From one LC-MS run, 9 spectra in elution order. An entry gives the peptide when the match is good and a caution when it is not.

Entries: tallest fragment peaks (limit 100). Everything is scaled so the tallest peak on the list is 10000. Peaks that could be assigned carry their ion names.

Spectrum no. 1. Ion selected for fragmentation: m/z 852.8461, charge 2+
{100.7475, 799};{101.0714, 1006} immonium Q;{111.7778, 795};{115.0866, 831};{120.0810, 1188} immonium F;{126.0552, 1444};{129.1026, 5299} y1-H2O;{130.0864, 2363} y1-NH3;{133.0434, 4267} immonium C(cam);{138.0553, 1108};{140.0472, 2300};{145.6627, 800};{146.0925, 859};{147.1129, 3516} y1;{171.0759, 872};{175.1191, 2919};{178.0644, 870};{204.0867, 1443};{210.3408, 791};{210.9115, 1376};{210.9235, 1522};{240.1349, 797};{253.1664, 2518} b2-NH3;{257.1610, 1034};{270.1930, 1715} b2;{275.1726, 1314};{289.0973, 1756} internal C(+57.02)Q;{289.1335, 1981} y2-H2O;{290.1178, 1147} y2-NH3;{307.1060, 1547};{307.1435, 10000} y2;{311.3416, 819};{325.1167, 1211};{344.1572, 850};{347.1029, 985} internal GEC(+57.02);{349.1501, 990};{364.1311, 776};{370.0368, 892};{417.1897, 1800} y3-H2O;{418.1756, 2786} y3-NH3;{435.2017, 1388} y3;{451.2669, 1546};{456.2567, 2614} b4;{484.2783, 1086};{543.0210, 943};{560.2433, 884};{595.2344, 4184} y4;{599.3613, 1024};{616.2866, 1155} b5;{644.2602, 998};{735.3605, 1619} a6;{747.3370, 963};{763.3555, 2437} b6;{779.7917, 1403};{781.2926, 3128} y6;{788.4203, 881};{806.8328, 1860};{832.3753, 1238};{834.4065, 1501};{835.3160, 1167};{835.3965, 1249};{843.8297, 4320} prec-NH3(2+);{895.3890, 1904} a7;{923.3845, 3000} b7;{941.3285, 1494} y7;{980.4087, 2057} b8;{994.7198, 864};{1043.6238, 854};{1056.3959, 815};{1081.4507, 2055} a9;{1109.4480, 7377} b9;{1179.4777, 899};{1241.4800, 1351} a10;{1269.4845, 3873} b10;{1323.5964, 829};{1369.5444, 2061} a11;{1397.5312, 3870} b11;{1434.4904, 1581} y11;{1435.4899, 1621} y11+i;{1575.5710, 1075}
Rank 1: LRGEC(+57.02)FC(+57.02)GEC(+57.02)QC(+57.02)K as its M+1 isotope (prob. 0.99)
Modifications: carbamidomethylation on C5, carbamidomethylation on C7, carbamidomethylation on C10 and carbamidomethylation on C12; Chemical formula: C66H106N22O23S4; Share of listed intensity explained: 65%; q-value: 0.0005; Protein match: Integrin beta (LOC116306714, A0A6P8IZR4)

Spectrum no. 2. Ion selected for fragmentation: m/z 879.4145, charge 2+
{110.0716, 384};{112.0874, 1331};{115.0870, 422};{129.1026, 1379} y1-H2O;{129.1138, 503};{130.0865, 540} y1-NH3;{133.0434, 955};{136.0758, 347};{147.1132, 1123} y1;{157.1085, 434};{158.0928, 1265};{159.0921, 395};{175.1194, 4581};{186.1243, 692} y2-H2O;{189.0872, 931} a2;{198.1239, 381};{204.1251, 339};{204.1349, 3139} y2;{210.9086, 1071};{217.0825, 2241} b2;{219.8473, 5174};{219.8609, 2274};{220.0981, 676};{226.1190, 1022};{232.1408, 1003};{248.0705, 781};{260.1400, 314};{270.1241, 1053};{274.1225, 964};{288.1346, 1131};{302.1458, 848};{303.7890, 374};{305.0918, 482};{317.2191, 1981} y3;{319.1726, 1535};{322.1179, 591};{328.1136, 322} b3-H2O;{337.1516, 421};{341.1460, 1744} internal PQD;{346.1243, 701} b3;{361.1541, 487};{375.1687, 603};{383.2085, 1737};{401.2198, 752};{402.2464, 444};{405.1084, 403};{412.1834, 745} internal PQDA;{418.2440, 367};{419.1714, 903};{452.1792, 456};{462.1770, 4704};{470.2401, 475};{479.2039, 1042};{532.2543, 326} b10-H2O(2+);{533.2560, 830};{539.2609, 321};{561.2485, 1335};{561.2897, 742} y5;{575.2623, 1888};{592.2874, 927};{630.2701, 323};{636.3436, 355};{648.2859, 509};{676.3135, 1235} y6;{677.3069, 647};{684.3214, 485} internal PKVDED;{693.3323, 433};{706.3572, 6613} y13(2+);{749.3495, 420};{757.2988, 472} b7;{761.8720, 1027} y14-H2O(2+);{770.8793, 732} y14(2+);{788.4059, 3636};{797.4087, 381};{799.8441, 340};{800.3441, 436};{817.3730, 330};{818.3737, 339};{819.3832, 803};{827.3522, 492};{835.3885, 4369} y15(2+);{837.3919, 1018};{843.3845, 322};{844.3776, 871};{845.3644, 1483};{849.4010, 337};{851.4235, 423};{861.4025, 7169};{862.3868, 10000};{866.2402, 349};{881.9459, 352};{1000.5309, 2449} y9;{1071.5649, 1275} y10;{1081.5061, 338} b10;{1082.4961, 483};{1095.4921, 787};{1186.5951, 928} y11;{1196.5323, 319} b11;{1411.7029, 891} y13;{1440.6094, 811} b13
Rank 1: SEEPQDAPKVDEDIGK as its M+1 isotope (prob. 0.99)
Modifications: none; Chemical formula: C73H117N19O31; Share of listed intensity explained: 32%; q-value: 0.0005; Protein match: Endoplasmin-like (LOC116304863, A0A6P8IX34)

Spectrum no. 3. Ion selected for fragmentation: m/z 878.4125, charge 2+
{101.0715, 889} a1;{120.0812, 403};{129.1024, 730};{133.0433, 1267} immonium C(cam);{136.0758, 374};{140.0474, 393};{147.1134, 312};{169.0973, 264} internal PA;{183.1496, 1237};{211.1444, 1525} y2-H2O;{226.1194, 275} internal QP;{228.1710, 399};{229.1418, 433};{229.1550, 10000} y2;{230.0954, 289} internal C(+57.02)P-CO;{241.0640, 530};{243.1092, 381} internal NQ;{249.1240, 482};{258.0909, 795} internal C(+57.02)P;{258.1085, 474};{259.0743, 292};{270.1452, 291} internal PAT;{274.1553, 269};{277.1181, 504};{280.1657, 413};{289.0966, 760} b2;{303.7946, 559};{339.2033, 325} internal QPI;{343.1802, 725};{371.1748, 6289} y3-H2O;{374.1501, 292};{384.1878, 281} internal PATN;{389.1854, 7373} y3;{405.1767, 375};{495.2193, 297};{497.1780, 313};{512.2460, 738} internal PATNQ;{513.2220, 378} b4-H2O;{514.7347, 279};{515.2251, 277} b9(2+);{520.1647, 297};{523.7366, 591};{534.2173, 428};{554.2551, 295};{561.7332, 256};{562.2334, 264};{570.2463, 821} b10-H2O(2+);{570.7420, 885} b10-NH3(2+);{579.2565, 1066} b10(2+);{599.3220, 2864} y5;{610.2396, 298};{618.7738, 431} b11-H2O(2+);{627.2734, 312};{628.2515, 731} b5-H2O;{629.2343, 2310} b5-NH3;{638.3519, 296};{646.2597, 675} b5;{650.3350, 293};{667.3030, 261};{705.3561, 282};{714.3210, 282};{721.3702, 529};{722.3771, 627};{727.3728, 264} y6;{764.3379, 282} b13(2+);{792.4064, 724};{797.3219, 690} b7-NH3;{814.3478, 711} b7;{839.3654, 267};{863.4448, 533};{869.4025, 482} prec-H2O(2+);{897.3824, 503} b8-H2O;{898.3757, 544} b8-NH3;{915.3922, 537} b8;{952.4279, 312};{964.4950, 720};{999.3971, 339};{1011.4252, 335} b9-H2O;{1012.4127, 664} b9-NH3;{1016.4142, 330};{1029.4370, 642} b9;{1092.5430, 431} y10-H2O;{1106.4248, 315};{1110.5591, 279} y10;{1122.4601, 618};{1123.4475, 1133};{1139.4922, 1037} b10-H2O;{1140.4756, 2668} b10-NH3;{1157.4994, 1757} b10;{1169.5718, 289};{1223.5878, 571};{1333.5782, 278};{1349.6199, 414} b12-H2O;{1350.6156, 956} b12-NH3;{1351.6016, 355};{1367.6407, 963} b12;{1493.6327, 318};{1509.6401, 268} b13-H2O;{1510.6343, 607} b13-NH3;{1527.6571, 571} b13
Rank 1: QC(+57.02)NKDPATNQPIC(+57.02)PL (prob. 0.99)
Modifications: carbamidomethylation on C2 and carbamidomethylation on C13; Chemical formula: C72H118N22O25S2; Share of listed intensity explained: 72%; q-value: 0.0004; Protein match: Mucin-5AC-like (LOC116293413, A0A6P8HLS4); Cleavage: one end was not made by the enzyme

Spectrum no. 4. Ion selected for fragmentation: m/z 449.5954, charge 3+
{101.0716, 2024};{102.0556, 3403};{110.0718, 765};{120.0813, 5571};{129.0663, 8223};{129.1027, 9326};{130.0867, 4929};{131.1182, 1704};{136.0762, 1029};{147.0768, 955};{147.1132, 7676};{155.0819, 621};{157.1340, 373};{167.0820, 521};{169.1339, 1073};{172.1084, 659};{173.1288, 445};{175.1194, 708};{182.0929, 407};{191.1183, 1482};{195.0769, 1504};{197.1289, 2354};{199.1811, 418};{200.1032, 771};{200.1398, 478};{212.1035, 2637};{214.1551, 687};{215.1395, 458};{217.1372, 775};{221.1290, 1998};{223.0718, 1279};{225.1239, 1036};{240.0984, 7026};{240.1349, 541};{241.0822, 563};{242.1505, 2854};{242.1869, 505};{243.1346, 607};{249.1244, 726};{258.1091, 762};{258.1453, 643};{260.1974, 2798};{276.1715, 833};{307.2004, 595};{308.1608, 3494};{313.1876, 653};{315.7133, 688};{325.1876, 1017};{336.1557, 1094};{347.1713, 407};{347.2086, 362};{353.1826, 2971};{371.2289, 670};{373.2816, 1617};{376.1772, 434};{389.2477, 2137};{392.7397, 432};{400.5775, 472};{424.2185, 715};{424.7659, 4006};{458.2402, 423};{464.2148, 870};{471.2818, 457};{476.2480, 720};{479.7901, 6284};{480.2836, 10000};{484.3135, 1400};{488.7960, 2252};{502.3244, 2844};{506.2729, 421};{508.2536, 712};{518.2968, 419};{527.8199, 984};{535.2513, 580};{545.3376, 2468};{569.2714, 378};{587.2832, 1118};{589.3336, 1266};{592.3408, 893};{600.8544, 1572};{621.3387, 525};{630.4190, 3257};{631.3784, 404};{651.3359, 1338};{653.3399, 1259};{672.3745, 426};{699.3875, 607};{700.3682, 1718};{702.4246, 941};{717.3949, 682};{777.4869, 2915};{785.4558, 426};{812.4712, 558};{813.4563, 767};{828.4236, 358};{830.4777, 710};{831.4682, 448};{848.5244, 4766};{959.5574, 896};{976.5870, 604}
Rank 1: unidentified

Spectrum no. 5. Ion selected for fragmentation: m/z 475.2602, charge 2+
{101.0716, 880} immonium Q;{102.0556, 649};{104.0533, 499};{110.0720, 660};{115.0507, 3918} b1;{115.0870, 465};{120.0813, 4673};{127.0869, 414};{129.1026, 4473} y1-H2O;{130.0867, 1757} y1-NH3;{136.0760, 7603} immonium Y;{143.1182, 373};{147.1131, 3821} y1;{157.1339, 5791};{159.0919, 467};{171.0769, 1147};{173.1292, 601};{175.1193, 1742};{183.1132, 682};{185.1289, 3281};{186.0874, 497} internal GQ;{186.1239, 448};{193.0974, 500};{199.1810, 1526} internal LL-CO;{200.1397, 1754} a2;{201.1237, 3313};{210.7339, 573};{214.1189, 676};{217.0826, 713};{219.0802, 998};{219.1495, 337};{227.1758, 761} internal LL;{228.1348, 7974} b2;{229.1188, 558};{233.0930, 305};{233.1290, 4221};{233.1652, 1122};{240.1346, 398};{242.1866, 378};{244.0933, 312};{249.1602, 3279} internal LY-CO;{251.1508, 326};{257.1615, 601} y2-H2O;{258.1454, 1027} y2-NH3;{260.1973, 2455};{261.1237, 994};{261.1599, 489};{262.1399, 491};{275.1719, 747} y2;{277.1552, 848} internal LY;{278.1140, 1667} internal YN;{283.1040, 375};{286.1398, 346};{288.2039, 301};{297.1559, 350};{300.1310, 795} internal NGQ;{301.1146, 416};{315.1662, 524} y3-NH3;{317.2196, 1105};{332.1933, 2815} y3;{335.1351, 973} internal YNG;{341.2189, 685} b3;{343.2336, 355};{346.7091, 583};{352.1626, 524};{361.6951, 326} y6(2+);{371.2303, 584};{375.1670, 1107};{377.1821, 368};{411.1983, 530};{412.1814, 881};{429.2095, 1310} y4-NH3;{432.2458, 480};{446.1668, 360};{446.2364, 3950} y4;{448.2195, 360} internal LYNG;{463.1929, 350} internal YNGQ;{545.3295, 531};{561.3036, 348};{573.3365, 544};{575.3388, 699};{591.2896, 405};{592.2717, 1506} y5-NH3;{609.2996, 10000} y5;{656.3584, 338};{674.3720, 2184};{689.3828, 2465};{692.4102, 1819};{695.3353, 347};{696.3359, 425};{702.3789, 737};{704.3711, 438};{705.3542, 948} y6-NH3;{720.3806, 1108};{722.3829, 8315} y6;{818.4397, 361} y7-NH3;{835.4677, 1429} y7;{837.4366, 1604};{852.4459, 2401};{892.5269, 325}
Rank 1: (+43.01)-ALLYNGQK (prob. 0.90)
Modifications: carbamylation on the N-terminus; Chemical formula: C42H68N12O13; Share of listed intensity explained: 54%; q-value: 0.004

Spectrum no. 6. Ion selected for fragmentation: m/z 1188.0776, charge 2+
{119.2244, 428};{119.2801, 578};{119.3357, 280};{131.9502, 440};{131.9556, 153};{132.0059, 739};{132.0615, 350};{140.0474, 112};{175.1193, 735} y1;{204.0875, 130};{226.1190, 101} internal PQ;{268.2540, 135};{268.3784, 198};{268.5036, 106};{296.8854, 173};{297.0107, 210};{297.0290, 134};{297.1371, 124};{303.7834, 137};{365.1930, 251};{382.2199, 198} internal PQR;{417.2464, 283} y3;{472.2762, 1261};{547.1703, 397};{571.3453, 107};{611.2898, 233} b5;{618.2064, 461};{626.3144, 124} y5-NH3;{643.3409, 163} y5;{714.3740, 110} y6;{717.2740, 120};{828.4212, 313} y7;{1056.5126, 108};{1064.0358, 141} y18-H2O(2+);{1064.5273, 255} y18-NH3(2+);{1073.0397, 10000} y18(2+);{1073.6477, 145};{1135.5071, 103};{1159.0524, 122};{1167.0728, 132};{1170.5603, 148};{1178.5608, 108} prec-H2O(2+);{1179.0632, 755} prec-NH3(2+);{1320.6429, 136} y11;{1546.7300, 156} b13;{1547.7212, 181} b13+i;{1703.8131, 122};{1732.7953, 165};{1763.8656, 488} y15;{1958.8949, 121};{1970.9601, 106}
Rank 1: NDPQRPQAFYSIENAPEIER as its M+1 isotope (prob. 0.85); anything else (prob. 0.15)
Modifications: none; Chemical formula: C103H156N30O35; Share of listed intensity explained: 64%; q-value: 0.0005; Protein match: Peptidyl-glycine alpha-amidating monooxygenase B-like isoform X1 (LOC116290559, A0A6P8HEP5)

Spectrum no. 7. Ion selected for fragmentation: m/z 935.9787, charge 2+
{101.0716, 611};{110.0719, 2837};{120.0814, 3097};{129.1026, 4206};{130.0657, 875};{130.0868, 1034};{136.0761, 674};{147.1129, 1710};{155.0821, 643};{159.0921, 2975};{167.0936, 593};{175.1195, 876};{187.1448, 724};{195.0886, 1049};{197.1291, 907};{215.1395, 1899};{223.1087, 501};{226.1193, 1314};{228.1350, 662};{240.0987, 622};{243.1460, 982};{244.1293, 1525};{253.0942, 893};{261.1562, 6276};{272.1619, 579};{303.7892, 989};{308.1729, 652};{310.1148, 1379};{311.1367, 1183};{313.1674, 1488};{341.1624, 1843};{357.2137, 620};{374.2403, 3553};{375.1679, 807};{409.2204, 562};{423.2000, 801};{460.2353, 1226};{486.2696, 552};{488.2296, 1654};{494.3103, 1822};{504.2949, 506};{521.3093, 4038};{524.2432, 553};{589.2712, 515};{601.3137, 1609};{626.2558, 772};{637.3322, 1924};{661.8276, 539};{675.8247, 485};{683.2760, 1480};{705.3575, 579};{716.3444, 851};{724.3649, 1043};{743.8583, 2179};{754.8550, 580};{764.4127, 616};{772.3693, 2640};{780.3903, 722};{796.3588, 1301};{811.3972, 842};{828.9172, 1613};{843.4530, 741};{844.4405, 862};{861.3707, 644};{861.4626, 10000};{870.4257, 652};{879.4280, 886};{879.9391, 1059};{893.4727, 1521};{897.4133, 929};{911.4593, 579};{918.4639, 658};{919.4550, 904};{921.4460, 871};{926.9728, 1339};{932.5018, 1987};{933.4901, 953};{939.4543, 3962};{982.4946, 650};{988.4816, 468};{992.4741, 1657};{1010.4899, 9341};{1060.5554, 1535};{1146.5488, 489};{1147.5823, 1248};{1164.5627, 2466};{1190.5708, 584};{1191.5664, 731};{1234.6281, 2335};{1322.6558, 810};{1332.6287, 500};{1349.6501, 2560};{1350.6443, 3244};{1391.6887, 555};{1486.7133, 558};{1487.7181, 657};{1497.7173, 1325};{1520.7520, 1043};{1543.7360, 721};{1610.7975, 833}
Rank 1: unidentified

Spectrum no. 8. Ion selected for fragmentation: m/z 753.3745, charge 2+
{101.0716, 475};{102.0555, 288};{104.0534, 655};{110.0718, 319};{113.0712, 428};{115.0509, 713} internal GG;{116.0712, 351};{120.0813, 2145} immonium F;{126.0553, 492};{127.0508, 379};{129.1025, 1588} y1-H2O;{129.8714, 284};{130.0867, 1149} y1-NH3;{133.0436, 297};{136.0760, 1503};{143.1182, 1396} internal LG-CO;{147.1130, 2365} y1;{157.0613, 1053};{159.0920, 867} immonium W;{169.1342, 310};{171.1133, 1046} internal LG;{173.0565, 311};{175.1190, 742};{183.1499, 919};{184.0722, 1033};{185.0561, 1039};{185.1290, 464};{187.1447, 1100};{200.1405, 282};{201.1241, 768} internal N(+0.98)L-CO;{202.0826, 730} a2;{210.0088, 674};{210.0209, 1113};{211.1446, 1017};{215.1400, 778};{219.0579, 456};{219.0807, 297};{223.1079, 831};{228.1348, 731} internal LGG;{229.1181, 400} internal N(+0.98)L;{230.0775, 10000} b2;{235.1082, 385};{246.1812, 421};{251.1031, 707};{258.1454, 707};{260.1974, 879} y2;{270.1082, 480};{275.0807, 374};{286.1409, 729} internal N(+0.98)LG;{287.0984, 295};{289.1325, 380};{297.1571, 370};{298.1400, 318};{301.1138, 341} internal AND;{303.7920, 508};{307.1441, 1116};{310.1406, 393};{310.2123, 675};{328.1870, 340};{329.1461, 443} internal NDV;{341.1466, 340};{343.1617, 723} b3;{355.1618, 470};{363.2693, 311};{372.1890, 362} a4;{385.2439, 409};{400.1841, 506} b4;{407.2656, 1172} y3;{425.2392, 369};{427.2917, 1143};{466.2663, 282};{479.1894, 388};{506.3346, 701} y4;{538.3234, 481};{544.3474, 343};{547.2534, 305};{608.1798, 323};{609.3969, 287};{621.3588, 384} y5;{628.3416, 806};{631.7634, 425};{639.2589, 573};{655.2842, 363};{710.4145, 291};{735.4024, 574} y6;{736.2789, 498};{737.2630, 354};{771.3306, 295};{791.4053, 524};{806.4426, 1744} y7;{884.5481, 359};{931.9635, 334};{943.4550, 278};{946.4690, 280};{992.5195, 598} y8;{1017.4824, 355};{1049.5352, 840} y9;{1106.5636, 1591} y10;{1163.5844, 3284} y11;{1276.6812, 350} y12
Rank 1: NN(+0.98)LGGGWANDVFIK (prob. 0.50); N(+0.98)NLGGGWANDVFIK (prob. 0.45)
Positional isomers that this scan does not fully resolve.
Protein match: Uncharacterized protein LOC116302554 (LOC116302554, A0A6P8IME2)

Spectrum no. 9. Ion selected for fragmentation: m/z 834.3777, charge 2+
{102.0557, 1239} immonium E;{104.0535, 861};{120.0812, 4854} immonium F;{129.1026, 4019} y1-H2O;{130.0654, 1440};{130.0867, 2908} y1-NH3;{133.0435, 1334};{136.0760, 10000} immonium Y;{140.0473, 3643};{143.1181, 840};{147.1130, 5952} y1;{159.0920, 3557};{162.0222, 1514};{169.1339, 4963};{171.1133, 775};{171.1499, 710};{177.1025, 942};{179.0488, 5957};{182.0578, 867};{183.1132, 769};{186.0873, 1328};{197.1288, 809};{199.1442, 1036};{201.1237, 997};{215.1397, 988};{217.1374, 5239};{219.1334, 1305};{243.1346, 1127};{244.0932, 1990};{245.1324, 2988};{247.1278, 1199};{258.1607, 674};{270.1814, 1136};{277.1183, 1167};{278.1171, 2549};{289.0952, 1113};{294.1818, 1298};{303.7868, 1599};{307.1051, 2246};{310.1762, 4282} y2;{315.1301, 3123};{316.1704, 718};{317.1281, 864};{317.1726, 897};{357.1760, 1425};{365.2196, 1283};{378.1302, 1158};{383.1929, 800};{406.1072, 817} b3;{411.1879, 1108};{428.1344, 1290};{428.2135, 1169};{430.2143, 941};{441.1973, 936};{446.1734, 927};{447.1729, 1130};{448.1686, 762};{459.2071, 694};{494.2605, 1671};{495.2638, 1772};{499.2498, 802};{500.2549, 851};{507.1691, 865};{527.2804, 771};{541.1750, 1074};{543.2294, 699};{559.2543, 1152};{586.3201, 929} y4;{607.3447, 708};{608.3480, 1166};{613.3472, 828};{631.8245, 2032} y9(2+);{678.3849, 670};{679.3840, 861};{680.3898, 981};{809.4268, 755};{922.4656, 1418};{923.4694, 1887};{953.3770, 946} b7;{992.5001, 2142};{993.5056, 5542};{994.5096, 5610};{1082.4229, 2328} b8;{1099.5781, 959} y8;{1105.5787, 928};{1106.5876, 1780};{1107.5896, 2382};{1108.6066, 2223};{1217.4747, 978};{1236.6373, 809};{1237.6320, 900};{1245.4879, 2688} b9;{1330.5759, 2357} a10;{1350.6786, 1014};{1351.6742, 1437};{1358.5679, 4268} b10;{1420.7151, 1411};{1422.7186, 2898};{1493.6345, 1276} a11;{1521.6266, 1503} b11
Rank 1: C(+39.99)FDYIDREYLYK (prob. 0.65); anything else (prob. 0.35)

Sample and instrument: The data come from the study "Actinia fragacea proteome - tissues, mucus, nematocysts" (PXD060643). Biological source: Actinia fragacea. The sample: extract: SDT buffer protein extract, trypsin digest. Proteolysis was carried out with trypsin. Acquisition: HCD on Q Exactive HF.